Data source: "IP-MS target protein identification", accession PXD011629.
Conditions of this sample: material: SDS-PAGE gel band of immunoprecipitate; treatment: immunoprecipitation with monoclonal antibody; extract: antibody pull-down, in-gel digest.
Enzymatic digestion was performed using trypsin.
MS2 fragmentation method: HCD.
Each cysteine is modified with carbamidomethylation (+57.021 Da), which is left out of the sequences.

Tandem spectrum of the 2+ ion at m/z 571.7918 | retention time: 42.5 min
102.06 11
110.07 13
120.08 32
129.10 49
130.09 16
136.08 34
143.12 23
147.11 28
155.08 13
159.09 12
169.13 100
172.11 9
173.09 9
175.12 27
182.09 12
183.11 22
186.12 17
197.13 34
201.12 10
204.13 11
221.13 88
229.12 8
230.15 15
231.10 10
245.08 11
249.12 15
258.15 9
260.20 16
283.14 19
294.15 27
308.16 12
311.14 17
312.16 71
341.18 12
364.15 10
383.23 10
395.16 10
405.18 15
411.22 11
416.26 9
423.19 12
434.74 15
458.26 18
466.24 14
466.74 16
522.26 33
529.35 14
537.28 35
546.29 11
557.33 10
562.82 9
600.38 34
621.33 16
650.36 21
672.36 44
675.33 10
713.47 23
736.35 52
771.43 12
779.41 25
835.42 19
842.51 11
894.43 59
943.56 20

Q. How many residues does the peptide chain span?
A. Residue count: 10.

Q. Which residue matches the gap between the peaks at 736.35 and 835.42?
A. Measured gap 99.07 versus residue mass 99.07: a match to valine (V).

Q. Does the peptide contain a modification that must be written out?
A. Yes, specifically cyclisation to pyroglutamate on the N-terminus and oxidation on M9.

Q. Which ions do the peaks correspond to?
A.
102.06 Imm-E
129.10 y1-H2O
130.09 y1-NH3
147.11 y1
183.11 a2
230.15 y2-CH4SO
294.15 y2
308.16 b3
405.18 y3-H2O
423.19 y3
434.74 y8-CH4SO²⁺
458.26 y4-CH4SO
466.74 y8²⁺
522.26 b5
557.33 y5-CH4SO
621.33 b6
672.36 y6-CH4SO
736.35 y6
771.43 y7-CH4SO
835.42 y7

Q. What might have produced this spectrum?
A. [Gln->pyro-Glu]-QVPVDVVEM[Oxidation]K
Posterior probability: 0.99